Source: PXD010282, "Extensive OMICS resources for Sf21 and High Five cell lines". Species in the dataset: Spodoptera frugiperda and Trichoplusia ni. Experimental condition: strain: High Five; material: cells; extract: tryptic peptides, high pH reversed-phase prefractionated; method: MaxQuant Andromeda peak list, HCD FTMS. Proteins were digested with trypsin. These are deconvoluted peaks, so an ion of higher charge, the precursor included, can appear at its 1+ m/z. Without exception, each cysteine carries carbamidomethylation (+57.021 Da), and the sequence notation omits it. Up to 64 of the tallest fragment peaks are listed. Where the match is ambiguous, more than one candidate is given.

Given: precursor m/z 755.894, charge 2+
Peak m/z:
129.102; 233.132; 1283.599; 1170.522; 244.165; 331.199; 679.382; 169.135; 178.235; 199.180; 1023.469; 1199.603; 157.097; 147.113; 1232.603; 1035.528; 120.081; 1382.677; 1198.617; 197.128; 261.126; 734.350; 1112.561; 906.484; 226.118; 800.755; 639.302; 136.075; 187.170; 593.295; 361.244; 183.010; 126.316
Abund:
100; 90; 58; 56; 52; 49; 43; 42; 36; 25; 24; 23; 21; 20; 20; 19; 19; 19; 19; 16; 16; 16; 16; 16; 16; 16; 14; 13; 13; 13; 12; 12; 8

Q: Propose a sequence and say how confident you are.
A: KVIFSDFDDISPK 0.99

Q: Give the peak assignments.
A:
imm. F	120.081
y1-H2O	129.102
y1	147.113
y2	244.165
y3	331.199
y9	1023.469
y10	1170.522
y11	1283.599
y12	1382.677